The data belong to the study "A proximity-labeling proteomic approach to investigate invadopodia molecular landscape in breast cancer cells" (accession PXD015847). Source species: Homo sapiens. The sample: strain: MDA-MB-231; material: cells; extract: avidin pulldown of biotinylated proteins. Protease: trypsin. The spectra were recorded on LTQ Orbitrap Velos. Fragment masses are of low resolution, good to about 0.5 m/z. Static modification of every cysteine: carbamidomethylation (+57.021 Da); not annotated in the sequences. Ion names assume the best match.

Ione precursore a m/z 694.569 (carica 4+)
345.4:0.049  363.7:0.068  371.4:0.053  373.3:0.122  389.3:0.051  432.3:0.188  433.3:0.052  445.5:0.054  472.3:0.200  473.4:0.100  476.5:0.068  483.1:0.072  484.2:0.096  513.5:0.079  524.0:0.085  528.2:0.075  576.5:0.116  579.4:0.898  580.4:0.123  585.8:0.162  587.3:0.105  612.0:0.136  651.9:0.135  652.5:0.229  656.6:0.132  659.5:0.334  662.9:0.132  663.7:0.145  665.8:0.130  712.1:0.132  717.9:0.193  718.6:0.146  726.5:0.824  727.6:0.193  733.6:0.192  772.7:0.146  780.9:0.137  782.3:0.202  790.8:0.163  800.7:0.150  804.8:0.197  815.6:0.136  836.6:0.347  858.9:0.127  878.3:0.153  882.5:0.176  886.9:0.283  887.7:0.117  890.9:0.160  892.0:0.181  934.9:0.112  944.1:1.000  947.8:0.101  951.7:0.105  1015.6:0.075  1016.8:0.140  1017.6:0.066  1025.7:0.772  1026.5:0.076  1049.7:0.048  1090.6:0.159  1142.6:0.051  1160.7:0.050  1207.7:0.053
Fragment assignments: y3 = 345.4 | y4 = 432.3 | y5 = 579.4 | y6 = 726.5 | y6++ = 363.7 | y7++ = 445.5 | b7++ = 483.1 | b12++ = 772.7 | b14++ = 836.6 | b15++ = 886.9 | b16++ = 944.1 | b17++ = 1025.7 | b19+++ = 782.3 | b9-H2O = 1160.7 | y4 13C = 433.3 | y5 13C = 580.4 | y6 13C = 727.6
Peptide candidates:
- WKDCCTIVDHIN[+0.9840]GATNYFFSPTK, favoured
Neutral mass: 2774.247 Da